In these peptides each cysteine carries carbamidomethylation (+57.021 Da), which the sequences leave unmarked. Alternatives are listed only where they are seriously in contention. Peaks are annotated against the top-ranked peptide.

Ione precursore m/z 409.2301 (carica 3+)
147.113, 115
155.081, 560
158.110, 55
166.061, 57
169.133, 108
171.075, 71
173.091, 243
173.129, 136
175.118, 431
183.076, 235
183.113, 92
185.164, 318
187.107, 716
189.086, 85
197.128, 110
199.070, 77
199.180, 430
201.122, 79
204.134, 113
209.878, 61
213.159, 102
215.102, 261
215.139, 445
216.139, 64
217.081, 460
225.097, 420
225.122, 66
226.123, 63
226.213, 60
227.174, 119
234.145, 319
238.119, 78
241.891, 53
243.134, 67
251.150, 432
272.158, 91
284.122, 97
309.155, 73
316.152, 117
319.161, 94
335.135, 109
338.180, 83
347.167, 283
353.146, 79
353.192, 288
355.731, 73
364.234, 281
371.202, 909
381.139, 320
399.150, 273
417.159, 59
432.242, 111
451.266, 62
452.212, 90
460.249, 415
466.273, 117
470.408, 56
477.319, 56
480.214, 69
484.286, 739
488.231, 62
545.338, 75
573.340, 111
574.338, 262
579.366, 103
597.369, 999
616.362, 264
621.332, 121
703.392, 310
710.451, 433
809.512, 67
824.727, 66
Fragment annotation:
147.113 y_1
234.145 y_2
371.202 y_3
484.286 y_4
597.369 y_5
710.451 y_6
355.731 y_6++
809.512 y_7
417.159 b_4
353.192 y_3-H2O
466.273 y_4-H2O
579.366 y_5-H2O
183.076 b_2-H2O
284.122 b_3-H2O
399.150 b_4-H2O
173.091 a_2
316.152 int. TDV
338.180 int. IHS
364.234 int. IIH
451.266 int. IIHS
477.319 int. IIIH
Candidate: EATDVIIIHSK, probability 0.99
Chemical formula: C54H92N14O18
Precursor error: -2.4 ppm
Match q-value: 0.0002
Neutral mass: 1224.668 Da
Stretches of unproven order: E1-D4

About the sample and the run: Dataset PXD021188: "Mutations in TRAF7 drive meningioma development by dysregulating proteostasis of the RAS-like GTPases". The material is from Homo sapiens. Proteolysis was carried out with trypsin. Measured on Q Exactive HF.